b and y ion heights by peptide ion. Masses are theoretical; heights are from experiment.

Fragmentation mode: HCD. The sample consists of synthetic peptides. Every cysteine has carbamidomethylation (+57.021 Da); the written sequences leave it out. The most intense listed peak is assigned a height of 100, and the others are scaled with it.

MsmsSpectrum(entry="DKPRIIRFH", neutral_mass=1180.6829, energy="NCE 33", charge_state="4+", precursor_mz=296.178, data=[(156.077, 30, "y1"), (230.127, 1, "y3 2+"), (244.129, 1, "b2"), (249.145, 1, "b4 2+"), (281.177, 3, "y6 3+"), (286.669, 2, "y4 2+"), (303.145, 6, "y2"), (313.528, 100, "y7 3+"), (343.211, 3, "y5 2+"), (356.226, 1, "y8 3+"), (421.261, 2, "y6 2+"), (440.280, 1, "b7 2+"), (459.246, 5, "y3"), (469.788, 12, "y7 2+"), (497.283, 1, "b4"), (572.330, 4, "y4"), (685.414, 3, "y5")])

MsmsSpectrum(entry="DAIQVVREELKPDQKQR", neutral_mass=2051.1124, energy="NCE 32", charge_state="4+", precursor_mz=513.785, data=[(175.119, 7, "y1"), (187.071, 16, "b2"), (280.169, 5, "y4 2+"), (300.155, 4, "b3"), (303.178, 2, "y2"), (386.209, 31, "y6 2+"), (428.214, 1, "b4"), (431.272, 2, "y3"), (450.257, 4, "y7 2+"), (476.264, 6, "y11 3+"), (506.799, 5, "y8 2+"), (509.286, 39, "y12 3+"), (542.309, 44, "y13 3+"), (559.331, 8, "y4"), (571.320, 1, "y9 2+"), (584.995, 100, "y14 3+"), (622.690, 61, "y15 3+"), (626.351, 2, "b6"), (641.362, 1, "b11 2+"), (646.369, 6, "y16 3+"), (674.358, 3, "y5"), (747.402, 2, "b13 2+"), (763.426, 3, "y12 2+"), (771.411, 33, "y6"), (812.960, 5, "y13 2+"), (876.989, 2, "y14 2+")])

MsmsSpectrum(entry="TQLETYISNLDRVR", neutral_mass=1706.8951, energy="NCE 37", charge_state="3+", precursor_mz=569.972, data=[(175.119, 18, "y1"), (215.648, 6, "y3 2+"), (230.114, 55, "b2"), (274.187, 6, "y2"), (329.703, 1, "y5 2+"), (343.198, 5, "b3"), (386.725, 2, "y6 2+"), (430.241, 6, "y7 2+"), (430.288, 20, "y3"), (486.783, 13, "y8 2+"), (545.315, 2, "y4"), (568.315, 21, "y9 2+"), (618.838, 52, "y10 2+"), (658.399, 2, "y5"), (683.360, 52, "y11 2+"), (739.902, 100, "y12 2+"), (772.442, 1, "y6"), (803.931, 3, "y13 2+"), (859.474, 8, "y7"), (972.559, 3, "y8"), (1135.622, 2, "y9"), (1236.670, 1, "y10")])

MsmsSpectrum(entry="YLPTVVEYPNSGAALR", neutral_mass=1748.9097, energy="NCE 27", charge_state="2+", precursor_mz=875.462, data=[(175.119, 3, "y1"), (277.155, 11, "b2"), (288.203, 1, "y2"), (359.240, 1, "y3"), (475.255, 3, "b4"), (574.324, 7, "b5"), (574.331, 7, "y6"), (673.392, 6, "b6"), (688.374, 1, "y7"), (737.388, 100, "y14 2+"), (785.426, 97, "y8"), (793.930, 4, "y15 2+"), (802.435, 2, "b7"), (948.490, 59, "y9"), (965.498, 3, "b8"), (1077.532, 72, "y10"), (1176.594, 90, "b10"), (1176.601, 90, "y11"), (1275.669, 20, "y12"), (1376.717, 11, "y13"), (1473.770, 27, "y14")])

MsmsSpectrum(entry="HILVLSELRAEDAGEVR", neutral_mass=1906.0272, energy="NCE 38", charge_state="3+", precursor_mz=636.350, data=[(175.119, 55, "y1"), (251.150, 57, "b2"), (274.187, 55, "y2"), (364.234, 10, "b3"), (460.251, 3, "y4"), (463.303, 7, "b4"), (531.289, 62, "y5"), (558.294, 22, "y10 2+"), (646.315, 12, "y6"), (666.331, 10, "y12 2+"), (722.873, 14, "y13 2+"), (772.407, 24, "y14 2+"), (775.358, 3, "y7"), (828.949, 100, "y15 2+"), (846.395, 17, "y8"), (885.491, 34, "y16 2+")])

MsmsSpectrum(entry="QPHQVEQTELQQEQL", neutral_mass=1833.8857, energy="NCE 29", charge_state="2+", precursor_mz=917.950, data=[(132.102, 21, "y1"), (260.160, 81, "y2"), (363.178, 21, "b3"), (389.203, 23, "y3"), (517.262, 31, "y4"), (539.252, 46, "b9 2+"), (590.305, 23, "b5"), (595.794, 16, "b10 2+"), (645.320, 18, "y5"), (659.823, 19, "b11 2+"), (719.347, 40, "b6"), (723.852, 22, "b12 2+"), (788.374, 23, "b13 2+"), (847.406, 34, "b7"), (852.403, 46, "b14 2+"), (948.453, 23, "b8"), (1077.496, 52, "b9"), (1190.580, 100, "b10"), (1318.639, 60, "b11"), (1446.697, 24, "b12"), (1575.740, 16, "b13")])

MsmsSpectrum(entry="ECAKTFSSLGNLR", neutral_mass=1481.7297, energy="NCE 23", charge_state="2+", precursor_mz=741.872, data=[(175.119, 7, "y1"), (290.081, 18, "b2"), (361.118, 9, "b3"), (459.267, 8, "y4"), (489.213, 6, "b4"), (561.817, 10, "y10 2+"), (590.260, 10, "b5"), (597.336, 18, "y11 2+"), (659.383, 11, "y6"), (677.351, 38, "y12 2+"), (737.329, 6, "b6"), (746.416, 40, "y7"), (893.484, 60, "y8"), (994.532, 100, "y9"), (1122.627, 24, "y10"), (1193.664, 7, "y11")])

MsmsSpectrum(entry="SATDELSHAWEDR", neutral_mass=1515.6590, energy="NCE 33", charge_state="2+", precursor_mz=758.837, data=[(159.076, 32, "b2"), (175.119, 78, "y1"), (260.124, 5, "b3"), (290.146, 26, "y2"), (375.151, 8, "b4"), (407.186, 7, "y6 2+"), (419.188, 14, "y3"), (450.702, 5, "y7 2+"), (504.194, 17, "b5"), (571.765, 7, "y9 2+"), (605.268, 32, "y4"), (629.278, 6, "y10 2+"), (676.305, 49, "y5"), (679.802, 37, "y11 2+"), (813.364, 53, "y6"), (900.396, 100, "y7"), (912.406, 5, "b9"), (1013.480, 36, "y8"), (1142.522, 16, "y9"), (1257.549, 21, "y10"), (1358.597, 6, "y11")])

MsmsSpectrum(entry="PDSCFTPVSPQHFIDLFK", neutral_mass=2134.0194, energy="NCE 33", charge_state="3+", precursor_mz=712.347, data=[(147.113, 78, "y1"), (213.087, 79, "b2"), (294.181, 43, "y2"), (300.119, 40, "b3"), (407.265, 37, "y3"), (460.150, 35, "b4"), (460.255, 30, "y7 2+"), (522.292, 18, "y4"), (572.811, 59, "y9 2+"), (607.218, 18, "b5"), (616.327, 50, "y10 2+"), (635.376, 24, "y5"), (708.266, 39, "b6"), (714.388, 100, "y12 2+"), (764.912, 46, "y13 2+"), (782.445, 39, "y6"), (918.461, 15, "y15 2+"), (919.504, 52, "y7"), (1019.491, 15, "y17 2+"), (1144.615, 53, "y9"), (1231.647, 45, "y10"), (1427.768, 43, "y12")])

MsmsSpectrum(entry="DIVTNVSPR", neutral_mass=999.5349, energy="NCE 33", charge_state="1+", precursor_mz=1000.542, data=[(175.119, 10, "y1"), (229.118, 29, "b2"), (272.172, 28, "y2"), (328.187, 30, "b3"), (359.204, 14, "y3"), (429.234, 18, "b4"), (458.272, 10, "y4"), (543.277, 12, "b5"), (572.315, 8, "y5"), (642.346, 28, "b6"), (673.363, 7, "y6"), (729.378, 8, "b7"), (772.431, 5, "y7"), (885.515, 100, "y8")])

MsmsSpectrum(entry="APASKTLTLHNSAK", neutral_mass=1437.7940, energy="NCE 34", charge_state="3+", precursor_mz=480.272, data=[(147.113, 59, "y1"), (169.097, 71, "b2"), (218.150, 14, "y2"), (240.134, 21, "b3"), (278.646, 39, "y5 2+"), (305.182, 17, "y3"), (327.166, 5, "b4"), (335.188, 17, "y6 2+"), (385.711, 13, "y7 2+"), (419.225, 53, "y4"), (455.261, 3, "b5"), (492.777, 12, "y9 2+"), (510.795, 4, "b10 2+"), (556.284, 100, "y5"), (556.825, 34, "y10 2+"), (567.817, 4, "b11 2+"), (600.341, 64, "y11 2+"), (611.333, 44, "b12 2+"), (635.859, 84, "y12 2+"), (669.368, 47, "y6"), (684.386, 32, "y13 2+"), (770.416, 70, "y7"), (883.500, 44, "y8"), (984.547, 69, "y9"), (1112.642, 4, "y10"), (1199.674, 4, "y11")])

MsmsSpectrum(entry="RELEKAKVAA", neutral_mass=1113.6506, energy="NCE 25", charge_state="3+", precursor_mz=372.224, data=[(161.092, 30, "y2"), (260.160, 5, "y3"), (264.642, 2, "b4 2+"), (286.151, 27, "b2"), (294.197, 23, "y6 2+"), (364.208, 12, "b6 2+"), (388.255, 16, "y4"), (399.235, 66, "b3"), (415.261, 9, "y8 2+"), (428.256, 40, "b7 2+"), (459.293, 68, "y5"), (477.790, 62, "b8 2+"), (513.309, 74, "b9 2+"), (528.278, 100, "b4"), (587.388, 29, "y6"), (656.373, 9, "b5"), (716.430, 4, "y7"), (727.410, 8, "b6"), (855.505, 2, "b7")])

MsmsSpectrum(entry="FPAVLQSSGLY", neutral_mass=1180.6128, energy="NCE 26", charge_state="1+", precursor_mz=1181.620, data=[(182.081, 1, "y1"), (245.128, 4, "b2"), (295.165, 1, "y2"), (316.166, 11, "b3"), (352.187, 1, "y3"), (415.234, 29, "b4"), (439.219, 2, "y4"), (526.251, 12, "y5"), (528.318, 43, "b5"), (654.309, 30, "y6"), (656.377, 88, "b6"), (743.409, 37, "b7"), (767.393, 29, "y7"), (830.441, 22, "b8"), (866.462, 8, "y8"), (887.462, 36, "b9"), (937.499, 3, "y9"), (1000.546, 100, "b10"), (1034.552, 8, "y10")])

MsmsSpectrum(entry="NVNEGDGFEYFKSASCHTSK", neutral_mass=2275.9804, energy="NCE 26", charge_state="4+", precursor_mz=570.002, data=[(147.113, 23, "y1"), (214.119, 46, "b2"), (328.162, 4, "b3"), (335.193, 4, "y3"), (550.252, 17, "y14 3+"), (576.777, 17, "y10 2+"), (658.309, 28, "y11 2+"), (688.630, 17, "y18 3+"), (722.830, 28, "y12 2+"), (796.364, 9, "y13 2+"), (824.875, 34, "y14 2+"), (877.383, 16, "y8"), (882.388, 7, "y15 2+"), (910.899, 100, "y16 2+")])